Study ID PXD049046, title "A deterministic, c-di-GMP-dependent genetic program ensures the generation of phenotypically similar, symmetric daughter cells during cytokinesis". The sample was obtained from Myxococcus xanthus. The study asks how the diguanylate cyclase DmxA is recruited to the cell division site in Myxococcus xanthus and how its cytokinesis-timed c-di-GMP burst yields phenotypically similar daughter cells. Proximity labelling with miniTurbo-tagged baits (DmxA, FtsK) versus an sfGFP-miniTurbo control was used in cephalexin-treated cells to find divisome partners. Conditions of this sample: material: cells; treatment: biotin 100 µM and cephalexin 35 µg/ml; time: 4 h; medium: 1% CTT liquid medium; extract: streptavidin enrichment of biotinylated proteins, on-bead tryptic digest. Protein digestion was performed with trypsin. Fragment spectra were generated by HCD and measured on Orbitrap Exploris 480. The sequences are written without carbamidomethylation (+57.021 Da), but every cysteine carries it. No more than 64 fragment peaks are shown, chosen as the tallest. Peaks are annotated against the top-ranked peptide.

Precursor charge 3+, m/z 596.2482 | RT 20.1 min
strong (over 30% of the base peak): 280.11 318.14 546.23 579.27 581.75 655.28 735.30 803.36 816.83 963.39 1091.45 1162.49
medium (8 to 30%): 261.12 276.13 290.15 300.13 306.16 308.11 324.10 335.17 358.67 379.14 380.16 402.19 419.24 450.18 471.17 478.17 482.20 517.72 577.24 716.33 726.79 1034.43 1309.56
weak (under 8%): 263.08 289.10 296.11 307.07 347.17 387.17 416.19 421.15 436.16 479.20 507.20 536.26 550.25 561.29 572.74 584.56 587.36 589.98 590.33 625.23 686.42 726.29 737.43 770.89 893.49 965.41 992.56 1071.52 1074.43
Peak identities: 306.16 y2 +MR | 419.24 y3 +L | 579.27 y4 +C | 716.33 y5 +H | 358.67 y5^2 | 803.36 y6 +S | 402.19 y6^2 | 963.39 y7 +C | 482.20 y7^2 | 1034.43 y8 +A | 517.72 y8^2 | 1091.45 y9 +G | 546.23 y9^2 | 1162.49 y10 +A | 581.75 y10^2 | 1309.56 y11 +F | 655.28 y11^2 | 735.30 y12^2 +C | 816.83 y13^2 +Y | 577.24 y14^3 +P | 318.14 b3 +GPY | 478.17 b4 +C | 1074.43 y9-17 | 572.74 y10-18^2 | 726.29 y12-18^2 | 726.79 y12-17^2 | 300.13 b3-18 | 290.15 a3 | 450.18 a4 | 261.12 int(PY) | 276.13 int(FAG) | 280.11 int(CF-28) | 289.10 int(GAC) | 296.11 int(YC-28) | 308.11 int(CF) | 324.10 int(YC) | 347.17 int(FAGA) | 379.14 int(CFA) | 421.15 int(PYC) | 436.16 int(CFAG) | 471.17 int(YCF)
Call: GPYCFAGACSHCLMR
P(correct): 99%
Modifications: only the fixed ones; Molecular formula: C74H111N23O21S4; Theoretical neutral mass: 1785.7208 Da; Backbone bonds with an ion: 13 of 14; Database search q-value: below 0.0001